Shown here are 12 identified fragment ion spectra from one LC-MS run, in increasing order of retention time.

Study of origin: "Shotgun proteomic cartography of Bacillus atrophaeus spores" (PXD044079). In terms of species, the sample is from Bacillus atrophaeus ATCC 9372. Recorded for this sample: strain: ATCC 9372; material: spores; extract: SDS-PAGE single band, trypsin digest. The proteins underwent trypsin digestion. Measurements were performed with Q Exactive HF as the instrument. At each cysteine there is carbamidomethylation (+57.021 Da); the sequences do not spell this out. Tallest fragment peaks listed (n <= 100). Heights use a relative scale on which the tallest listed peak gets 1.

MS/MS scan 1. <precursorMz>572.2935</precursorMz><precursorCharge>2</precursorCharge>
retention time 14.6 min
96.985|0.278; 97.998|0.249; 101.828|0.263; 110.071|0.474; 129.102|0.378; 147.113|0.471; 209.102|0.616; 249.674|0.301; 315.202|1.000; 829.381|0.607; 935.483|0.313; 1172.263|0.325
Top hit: HATKEFDPAK
Confidence: high, 90%
Annotation: imm(H) 110.071 | y1-H2O 129.102 | y1 147.113 | b2 209.102 | y3 315.202 | b7 829.381 | y8 935.483

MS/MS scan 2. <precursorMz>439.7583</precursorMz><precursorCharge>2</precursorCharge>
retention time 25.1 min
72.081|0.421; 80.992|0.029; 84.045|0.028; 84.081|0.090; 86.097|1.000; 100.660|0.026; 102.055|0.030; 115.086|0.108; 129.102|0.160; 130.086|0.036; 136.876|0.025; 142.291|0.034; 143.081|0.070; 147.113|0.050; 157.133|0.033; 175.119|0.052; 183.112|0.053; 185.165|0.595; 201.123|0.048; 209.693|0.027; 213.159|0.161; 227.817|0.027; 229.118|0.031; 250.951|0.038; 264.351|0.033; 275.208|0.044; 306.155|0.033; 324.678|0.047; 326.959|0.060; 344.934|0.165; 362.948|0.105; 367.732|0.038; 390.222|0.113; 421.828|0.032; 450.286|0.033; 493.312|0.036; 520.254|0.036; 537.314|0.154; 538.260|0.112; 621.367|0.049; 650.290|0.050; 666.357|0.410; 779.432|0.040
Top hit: VIESFRK
Confidence: very high, 99%
Annotation: imm(V) 72.081 | imm(E-H2O) 84.045 | imm(K-NH3) 84.081 | imm(L/I) 86.097 | imm(E) 102.055 | y1-H2O 129.102 | y1-NH3 130.086 | y1 147.113 | a2 185.165 | b2 213.159 | y5-H2O++ 324.678 | y6++ 390.222 | y3 450.286 | int. ESFR 520.254 | y4 537.314 | y5 666.357 | y6 779.432

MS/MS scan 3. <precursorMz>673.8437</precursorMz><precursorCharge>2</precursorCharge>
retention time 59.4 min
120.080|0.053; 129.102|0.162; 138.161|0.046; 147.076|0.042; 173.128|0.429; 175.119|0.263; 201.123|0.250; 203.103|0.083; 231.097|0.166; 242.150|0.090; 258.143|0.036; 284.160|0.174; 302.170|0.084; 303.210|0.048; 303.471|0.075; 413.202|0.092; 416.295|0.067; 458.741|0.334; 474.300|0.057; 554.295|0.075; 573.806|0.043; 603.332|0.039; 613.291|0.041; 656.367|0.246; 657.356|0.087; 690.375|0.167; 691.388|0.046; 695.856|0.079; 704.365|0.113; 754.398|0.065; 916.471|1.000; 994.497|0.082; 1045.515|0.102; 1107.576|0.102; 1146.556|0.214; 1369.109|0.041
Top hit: SITEPESESIVR
Confidence: very high, 99%
Annotation: a2 173.128 | y1 175.119 | b2 201.123 | int. TE-CO 203.103 | int. TE 231.097 | b3-H2O 284.160 | b3 302.170 | b4-H2O 413.202 | y8++ 458.741 | y4 474.300 | y6 690.375 | y8 916.471 | y9 1045.515 | y10 1146.556

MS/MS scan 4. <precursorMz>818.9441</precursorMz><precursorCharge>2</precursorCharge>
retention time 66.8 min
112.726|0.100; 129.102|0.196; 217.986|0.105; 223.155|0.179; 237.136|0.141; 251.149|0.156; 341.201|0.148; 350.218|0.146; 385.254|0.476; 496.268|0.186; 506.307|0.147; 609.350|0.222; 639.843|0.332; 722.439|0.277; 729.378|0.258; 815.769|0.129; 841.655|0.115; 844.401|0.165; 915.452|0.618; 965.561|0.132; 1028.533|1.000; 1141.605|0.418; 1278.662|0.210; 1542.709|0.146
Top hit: MKVHLIADSAADLPR
Confidence: very high, 99%
Annotation: int. HL-CO 223.155 | int. HL 251.149 | b3-H2O 341.201 | int. VHL 350.218 | y3 385.254 | b4 496.268 | b5 609.350 | y12++ 639.843 | b6 722.439 | y7 729.378 | y8 844.401 | y9 915.452 | y10 1028.533 | y11 1141.605 | y12 1278.662

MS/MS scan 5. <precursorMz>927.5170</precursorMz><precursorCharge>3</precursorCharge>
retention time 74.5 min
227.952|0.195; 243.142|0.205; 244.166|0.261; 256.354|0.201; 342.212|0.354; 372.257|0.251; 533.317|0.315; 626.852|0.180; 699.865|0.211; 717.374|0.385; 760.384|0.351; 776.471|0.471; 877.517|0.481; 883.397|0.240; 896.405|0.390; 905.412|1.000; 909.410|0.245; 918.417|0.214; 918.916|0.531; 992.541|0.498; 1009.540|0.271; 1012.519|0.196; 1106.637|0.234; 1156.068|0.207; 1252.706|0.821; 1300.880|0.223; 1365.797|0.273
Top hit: NKVQGVLTTGTSQTIFIDTPGIHKPK
Confidence: high, 90%
Annotation: b2 243.142 | y2 244.166 | b3 342.212 | y3 372.257 | int. PGIHK 533.317 | y11++ 626.852 | b14-NH3++ 699.865 | y7 776.471 | y8 877.517 | y9 992.541 | y19-H2O++ 1012.519 | y11 1252.706 | y12 1365.797

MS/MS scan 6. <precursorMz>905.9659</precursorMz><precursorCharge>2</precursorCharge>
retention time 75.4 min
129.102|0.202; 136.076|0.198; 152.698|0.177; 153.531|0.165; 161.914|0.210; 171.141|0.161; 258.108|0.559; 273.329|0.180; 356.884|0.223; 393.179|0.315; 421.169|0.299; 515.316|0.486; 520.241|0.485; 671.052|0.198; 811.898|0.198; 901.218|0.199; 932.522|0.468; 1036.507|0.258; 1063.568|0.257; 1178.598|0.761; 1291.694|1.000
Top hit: EGAYVIDMTTSKPSLAK
Confidence: high, 90%
Annotation: y1-H2O 129.102 | imm(Y) 136.076 | b3 258.108 | b4 421.169 | y5 515.316 | b5 520.241 | y10 1063.568 | y11 1178.598 | y12 1291.694

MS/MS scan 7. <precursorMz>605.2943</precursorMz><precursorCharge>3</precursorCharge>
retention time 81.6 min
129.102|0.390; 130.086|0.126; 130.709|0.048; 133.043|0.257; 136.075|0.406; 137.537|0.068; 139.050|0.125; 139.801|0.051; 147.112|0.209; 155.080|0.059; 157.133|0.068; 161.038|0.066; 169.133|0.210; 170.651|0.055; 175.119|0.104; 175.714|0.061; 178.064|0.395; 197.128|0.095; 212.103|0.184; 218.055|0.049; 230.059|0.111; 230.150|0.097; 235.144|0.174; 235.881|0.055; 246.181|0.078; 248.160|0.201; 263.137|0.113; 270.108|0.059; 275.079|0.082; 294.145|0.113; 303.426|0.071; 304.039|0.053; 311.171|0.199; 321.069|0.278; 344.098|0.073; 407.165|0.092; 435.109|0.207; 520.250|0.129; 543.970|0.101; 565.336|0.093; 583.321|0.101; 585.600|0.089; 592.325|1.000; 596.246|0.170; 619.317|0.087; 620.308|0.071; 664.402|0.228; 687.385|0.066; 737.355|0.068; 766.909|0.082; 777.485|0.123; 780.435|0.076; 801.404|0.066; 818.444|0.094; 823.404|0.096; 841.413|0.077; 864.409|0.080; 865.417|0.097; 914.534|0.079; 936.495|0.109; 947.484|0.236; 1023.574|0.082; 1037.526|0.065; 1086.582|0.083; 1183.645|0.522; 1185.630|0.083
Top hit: CCNPVPGDHIVGFITK
Confidence: very high, 99%
Annotation: y1-H2O 129.102 | y1-NH3 130.086 | a1 133.043 | y1 147.112 | y2-H2O 230.150 | y2 248.160 | int. PGD 270.108 | int. NPV 311.171 | b2 321.069 | int. PGDH 407.165 | b3 435.109 | int. PGDHI 520.250 | y5 565.336 | y11-H2O++ 583.321 | y11++ 592.325 | int. PGDHIV 619.317 | y6 664.402 | y7 777.485 | y8 914.534 | y10 1086.582 | y11 1183.645

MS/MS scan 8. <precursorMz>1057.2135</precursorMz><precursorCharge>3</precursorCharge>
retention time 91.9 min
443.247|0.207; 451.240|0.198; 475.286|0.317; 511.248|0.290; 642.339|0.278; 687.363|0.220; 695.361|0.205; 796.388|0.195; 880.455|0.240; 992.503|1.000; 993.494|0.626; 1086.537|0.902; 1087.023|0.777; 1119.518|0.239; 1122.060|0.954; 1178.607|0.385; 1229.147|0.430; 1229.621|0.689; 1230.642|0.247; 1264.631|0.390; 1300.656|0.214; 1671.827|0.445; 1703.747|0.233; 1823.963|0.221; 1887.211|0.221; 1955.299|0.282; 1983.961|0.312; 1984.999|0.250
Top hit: LTVEQAATLAGMPQSPTAYNPVKNPDKAEK
Confidence: high, 90%
Annotation: b4 443.247 | y4 475.286 | int. PQSPT 511.248 | b6 642.339 | y6 687.363 | b7-H2O 695.361 | y18++ 992.503 | y20++ 1086.537 | y21++ 1122.060 | y22++ 1178.607 | y23++ 1229.147 | y24++ 1264.631

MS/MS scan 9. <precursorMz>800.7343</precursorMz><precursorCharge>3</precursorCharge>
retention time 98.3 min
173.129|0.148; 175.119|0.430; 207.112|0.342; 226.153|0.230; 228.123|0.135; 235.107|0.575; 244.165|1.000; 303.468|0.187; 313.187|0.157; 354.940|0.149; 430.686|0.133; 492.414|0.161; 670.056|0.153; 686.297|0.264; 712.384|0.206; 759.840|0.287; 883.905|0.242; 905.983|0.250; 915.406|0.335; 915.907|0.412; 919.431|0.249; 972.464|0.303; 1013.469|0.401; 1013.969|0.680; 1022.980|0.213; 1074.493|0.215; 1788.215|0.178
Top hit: TREDGTAELTHCFPVDITIPK
Confidence: high, 90%
Annotation: y2-H2O 226.153 | y2 244.165 | b8++ 430.686 | b12++ 686.297 | b13++ 759.840 | b16++ 915.406 | b16++ isotope 915.907 | b18-H2O++ 1013.469 | b18-NH3++ 1013.969 | b10 1074.493

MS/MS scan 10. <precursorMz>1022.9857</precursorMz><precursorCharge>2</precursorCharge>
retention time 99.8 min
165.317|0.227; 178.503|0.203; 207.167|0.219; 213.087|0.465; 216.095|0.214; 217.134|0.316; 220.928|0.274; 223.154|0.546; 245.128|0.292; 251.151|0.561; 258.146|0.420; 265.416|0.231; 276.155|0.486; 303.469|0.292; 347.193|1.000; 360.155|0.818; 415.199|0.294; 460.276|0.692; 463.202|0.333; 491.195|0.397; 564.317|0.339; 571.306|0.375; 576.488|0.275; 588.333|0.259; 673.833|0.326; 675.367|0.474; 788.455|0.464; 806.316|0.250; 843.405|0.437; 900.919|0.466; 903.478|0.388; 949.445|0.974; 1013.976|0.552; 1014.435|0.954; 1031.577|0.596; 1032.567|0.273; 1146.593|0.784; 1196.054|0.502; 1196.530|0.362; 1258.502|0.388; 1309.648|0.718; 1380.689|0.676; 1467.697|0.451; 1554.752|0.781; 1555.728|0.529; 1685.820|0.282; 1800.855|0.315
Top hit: FPDMSSAYDKDLSQLAEK
Confidence: very high, 99%
Annotation: int. PD 213.087 | int. SQ 216.095 | a2 217.134 | b2 245.128 | y2-H2O 258.146 | y2 276.155 | y3 347.193 | b3 360.155 | y4 460.276 | a4 463.202 | b4 491.195 | y5-NH3 571.306 | y5 588.333 | y6 675.367 | y7 788.455 | y15++ 843.405 | y16++ 900.919 | y8 903.478 | y17++ 949.445 | parent-H2O++ 1013.976 | y9 1031.577 | y10 1146.593 | y11 1309.648 | y12 1380.689 | y14 1554.752 | y15 1685.820

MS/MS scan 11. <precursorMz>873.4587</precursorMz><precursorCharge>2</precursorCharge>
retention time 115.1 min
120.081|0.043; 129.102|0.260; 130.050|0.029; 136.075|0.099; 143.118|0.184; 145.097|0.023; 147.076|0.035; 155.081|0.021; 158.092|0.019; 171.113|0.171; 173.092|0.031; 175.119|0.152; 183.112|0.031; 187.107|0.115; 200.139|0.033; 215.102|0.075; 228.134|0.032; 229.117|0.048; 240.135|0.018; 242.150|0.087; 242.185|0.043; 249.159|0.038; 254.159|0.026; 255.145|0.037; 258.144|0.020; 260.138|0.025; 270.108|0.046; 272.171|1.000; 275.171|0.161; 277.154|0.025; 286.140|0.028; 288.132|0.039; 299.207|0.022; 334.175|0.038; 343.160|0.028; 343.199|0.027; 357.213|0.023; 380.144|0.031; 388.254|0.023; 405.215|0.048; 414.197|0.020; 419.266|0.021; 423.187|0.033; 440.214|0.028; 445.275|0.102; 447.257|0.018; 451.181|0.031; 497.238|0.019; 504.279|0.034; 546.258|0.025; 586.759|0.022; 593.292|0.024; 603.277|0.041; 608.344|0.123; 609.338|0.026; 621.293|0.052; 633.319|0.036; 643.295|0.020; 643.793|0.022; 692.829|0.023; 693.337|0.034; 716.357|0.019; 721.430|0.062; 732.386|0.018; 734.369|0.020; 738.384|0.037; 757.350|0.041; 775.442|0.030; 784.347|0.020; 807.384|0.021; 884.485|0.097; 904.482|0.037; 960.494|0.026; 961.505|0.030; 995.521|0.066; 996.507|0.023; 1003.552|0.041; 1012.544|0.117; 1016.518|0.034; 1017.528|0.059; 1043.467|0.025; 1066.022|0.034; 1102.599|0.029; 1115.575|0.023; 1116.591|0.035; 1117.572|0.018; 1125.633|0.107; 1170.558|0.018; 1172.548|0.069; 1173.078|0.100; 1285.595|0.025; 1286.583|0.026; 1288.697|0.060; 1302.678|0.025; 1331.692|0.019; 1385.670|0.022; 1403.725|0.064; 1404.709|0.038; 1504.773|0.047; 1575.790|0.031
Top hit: GIATDYIQYLYGLKQ
Confidence: very high, 99%
Annotation: y1-NH3 130.050 | imm(Y) 136.075 | a2 143.118 | y1 147.076 | b2 171.113 | b3 242.150 | y2-NH3 258.144 | y2 275.171 | int. GLK 299.207 | int. LYG 334.175 | b4 343.199 | int. TDY 380.144 | y3 388.254 | int. YIQ 405.215 | b5-H2O 440.214 | y4 445.275 | int. LYGL 447.257 | int. ATDY 451.181 | int. YLYG 497.238 | a6 593.292 | b6-H2O 603.277 | y5 608.344 | b6 621.293 | b7-H2O 716.357 | y6 721.430 | b7 734.369 | y7 884.485 | y8-NH3 995.521 | y8 1012.544 | y9 1125.633 | y10 1288.697 | y11 1403.725 | y12 1504.773 | y13 1575.790

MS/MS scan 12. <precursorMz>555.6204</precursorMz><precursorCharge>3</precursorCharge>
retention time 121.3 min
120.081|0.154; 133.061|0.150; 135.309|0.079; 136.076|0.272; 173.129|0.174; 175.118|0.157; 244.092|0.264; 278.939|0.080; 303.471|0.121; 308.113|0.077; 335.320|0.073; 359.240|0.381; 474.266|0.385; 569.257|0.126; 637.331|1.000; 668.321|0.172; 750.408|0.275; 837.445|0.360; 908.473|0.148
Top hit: DQLETVAASLYDALR
Confidence: very high, 99%
Annotation: imm(Y) 136.076 | y1 175.118 | b2 244.092 | y3 359.240 | y4 474.266 | b5-H2O 569.257 | y5 637.331 | b6-H2O 668.321 | y6 750.408 | y7 837.445 | y8 908.473